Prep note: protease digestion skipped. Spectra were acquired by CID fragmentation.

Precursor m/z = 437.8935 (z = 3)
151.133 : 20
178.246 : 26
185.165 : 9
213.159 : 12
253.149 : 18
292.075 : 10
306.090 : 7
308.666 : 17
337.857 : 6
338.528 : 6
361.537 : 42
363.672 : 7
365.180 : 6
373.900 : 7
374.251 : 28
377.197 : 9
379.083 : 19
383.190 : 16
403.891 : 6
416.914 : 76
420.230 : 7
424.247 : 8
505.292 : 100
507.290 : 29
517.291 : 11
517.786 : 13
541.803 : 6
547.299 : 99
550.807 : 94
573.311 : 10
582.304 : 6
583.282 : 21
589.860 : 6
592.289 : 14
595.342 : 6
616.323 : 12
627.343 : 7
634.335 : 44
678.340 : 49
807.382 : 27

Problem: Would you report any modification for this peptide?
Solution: No.

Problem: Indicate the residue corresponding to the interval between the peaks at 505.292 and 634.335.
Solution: Between the peaks lies a gap of 129.043, matching glutamate (E), for which the residue mass is 129.043.

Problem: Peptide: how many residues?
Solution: Number of residues: 10.

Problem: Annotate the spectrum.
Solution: y3 +ARK = 374.251 | y4 +M = 505.292 | y4^2+ = 253.149 | y5 +E = 634.335 | y6^2+ +M = 383.190 | b4 = 547.299 | b5 +M = 678.340 | b6 +E = 807.382 | b9^2+ +MAR = 583.282 | y5-H2O = 616.323 | y5-H2O^2+ = 308.666

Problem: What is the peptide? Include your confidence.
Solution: RIYNMEMARK, probability 99%

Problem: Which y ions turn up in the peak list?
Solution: y3, y4, y5 and y6.